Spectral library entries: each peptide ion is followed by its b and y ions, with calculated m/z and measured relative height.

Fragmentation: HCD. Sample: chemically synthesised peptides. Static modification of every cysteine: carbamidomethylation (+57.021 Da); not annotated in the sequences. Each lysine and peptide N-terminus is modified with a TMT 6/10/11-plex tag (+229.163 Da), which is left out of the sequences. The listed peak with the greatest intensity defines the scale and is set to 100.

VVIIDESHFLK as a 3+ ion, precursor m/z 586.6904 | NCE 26
489.360|100 y2
636.428|99 y3
561.821|98 b8 2+
635.356|88 b9 2+
985.577|55 b7
387.247|51 y4 2+
769.502|46 b5
376.276|45 y1
430.763|43 y5 2+
495.285|42 y6 2+
898.545|34 b6
691.898|24 b10 2+
654.475|10 b4
541.391|9 b3
715.416|9 y10 2+
773.487|7 y4
329.239|5 b1
428.307|4 b2
860.519|4 y5
1104.589|3 y7

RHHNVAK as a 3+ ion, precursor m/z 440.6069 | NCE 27
447.313|100 y2
376.276|74 y1
437.254|57 b5 2+
387.720|56 b4 2+
399.245|44 y5 2+
330.698|34 b3 2+
467.775|33 y6 2+
660.424|27 y4
472.772|22 b6 2+
386.271|20 b1
262.169|14 b2 2+
523.330|11 b2
797.483|9 y5

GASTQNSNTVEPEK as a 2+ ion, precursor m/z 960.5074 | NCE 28
602.371|100 y3
1318.644|30 b11
376.276|28 y1
731.414|26 y4
674.367|13 b5
1189.601|13 b10
788.410|11 b6
358.229|8 b2
445.261|8 b3
830.482|8 y5
989.485|7 b8
875.442|6 b7
931.530|6 y6
1090.533|6 b9
546.308|5 b4
1246.648|5 y9
1045.573|4 y7
1132.605|4 y8
1544.739|4 b13
287.192|3 b1

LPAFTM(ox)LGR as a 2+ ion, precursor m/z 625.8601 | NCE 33
343.254|100 b1
908.466|37 y8
175.119|9 y1
454.737|5 y8 2+
658.413|4 b4
759.460|4 b5
511.344|3 b3
906.496|3 b6
232.140|2 y2
345.224|1 y3
440.307|1 b2
740.376|1 y6
811.413|1 y7
1076.601|1 b8

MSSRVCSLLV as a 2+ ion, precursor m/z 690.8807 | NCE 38
691.376|100 b4
575.799|23 b8 2+
632.341|23 b9 2+
519.257|12 b7 2+
690.385|8 y6
231.170|7 y2
361.211|5 b1
1150.591|4 b8
475.741|3 b6 2+
448.243|2 b2
535.275|2 b3
118.086|1 y1
395.726|1 b5 2+
1037.507|1 b7